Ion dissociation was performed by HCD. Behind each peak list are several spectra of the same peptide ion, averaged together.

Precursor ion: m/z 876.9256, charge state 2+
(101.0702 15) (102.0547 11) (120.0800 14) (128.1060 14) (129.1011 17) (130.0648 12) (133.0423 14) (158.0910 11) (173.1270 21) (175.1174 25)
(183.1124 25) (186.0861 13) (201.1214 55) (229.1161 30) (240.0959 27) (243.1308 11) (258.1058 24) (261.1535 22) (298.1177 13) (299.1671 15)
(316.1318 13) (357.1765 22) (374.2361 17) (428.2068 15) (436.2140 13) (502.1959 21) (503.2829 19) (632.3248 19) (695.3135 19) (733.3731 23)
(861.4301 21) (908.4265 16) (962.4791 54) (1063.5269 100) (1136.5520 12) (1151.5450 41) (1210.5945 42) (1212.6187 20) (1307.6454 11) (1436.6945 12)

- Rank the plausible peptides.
  VEQWFTTQTEELNK, probability 0.99

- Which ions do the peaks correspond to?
  immonium Q at 101.07 | immonium E at 102.05 | immonium F at 120.08 | y1-H2O at 129.10 | a2 at 201.12 | b2 at 229.12 | int EQ-H2O at 240.10 | int EL at 243.13 | int EQ at 258.11 | y2 at 261.15 | b3 at 357.18 | y3 at 374.24 | y4 at 503.28 | y5 at 632.32 | y6 at 733.37 | y7 at 861.43 | y8 at 962.48 | y9 at 1063.53 | y10 at 1210.59

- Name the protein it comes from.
  Keratin, type I cuticular Ha1 (KRT31, Q15323), residues 243 to 256.

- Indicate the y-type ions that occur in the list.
  y2, y3, y4, y5, y6, y7, y8, y9 and y10.